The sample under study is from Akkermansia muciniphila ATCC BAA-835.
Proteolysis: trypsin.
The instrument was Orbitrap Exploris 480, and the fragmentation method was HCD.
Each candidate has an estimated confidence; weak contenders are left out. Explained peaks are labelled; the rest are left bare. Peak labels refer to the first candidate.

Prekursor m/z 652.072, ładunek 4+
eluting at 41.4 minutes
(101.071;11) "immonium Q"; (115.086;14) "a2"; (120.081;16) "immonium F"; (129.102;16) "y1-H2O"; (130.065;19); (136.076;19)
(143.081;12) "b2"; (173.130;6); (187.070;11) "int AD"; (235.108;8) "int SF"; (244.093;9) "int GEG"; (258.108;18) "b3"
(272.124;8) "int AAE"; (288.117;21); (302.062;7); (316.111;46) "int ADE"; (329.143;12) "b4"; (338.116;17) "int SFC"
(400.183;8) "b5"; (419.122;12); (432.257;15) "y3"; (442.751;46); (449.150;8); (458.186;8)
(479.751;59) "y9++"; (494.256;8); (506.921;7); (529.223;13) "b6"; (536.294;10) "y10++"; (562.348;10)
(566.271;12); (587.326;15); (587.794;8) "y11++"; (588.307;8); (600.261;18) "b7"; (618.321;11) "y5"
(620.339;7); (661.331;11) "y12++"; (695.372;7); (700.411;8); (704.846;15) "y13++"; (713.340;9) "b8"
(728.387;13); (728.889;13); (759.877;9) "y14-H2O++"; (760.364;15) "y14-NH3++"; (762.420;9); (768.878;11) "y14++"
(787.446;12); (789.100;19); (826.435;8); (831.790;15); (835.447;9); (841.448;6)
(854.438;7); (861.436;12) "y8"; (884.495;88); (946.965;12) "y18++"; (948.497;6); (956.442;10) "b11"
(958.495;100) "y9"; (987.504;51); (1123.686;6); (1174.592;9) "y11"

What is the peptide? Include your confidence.
AADAAEAIGEGLQSFCIPGSVADERK
Conf.: 99%

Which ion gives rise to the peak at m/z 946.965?
For m/z 946.965, the assignment is y18++: the last 18 residues (GEGLQSFCIPGSVADERK), charge 2+.

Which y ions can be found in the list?
y3, y5, y8, y9, y10, y11, y12, y13, y14 and y18.

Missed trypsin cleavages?
Yes, 1: after R25.

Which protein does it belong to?
GGGtGRT protein (Amuc_1903, B2UNK1), residues 74 to 99.